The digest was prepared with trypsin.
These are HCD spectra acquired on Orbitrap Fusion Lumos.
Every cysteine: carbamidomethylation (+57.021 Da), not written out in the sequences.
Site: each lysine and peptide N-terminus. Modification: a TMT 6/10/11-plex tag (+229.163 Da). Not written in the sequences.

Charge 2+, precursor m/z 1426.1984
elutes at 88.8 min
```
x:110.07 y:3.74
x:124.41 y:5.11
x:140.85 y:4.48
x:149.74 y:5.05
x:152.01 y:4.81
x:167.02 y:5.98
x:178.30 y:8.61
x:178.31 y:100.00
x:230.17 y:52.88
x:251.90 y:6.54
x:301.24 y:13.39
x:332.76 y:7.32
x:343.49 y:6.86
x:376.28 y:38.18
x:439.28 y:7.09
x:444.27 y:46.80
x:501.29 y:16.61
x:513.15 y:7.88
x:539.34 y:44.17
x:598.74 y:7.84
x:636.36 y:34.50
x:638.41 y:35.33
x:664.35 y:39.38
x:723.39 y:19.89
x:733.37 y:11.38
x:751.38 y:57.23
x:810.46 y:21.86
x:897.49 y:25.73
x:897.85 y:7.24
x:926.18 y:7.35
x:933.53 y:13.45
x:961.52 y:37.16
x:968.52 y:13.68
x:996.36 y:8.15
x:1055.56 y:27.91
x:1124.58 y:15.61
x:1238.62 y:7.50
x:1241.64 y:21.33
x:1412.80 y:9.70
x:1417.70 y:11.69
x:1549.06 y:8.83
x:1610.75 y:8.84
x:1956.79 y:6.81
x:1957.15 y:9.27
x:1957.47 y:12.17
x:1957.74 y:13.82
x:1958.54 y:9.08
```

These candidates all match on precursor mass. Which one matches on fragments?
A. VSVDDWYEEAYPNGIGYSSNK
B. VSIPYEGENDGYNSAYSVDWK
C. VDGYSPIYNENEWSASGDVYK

C = VDGYSPIYNENEWSASGDVYK.

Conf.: confident, 99%
Fragment ions: [(230.17, "intact tag"), (301.24, "a1"), (376.28, "y1"), (444.27, "b2"), (501.29, "b3"), (539.34, "y2"), (636.36, "a4"), (638.41, "y3"), (664.35, "b4"), (723.39, "a5"), (733.37, "b5-H2O"), (751.38, "b5"), (810.46, "y5"), (897.49, "y6"), (933.53, "a7"), (961.52, "b7"), (968.52, "y7"), (1055.56, "y8"), (1124.58, "b8"), (1238.62, "b9"), (1241.64, "y9"), (1417.70, "precursor-NH3++"), (1610.75, "b12")]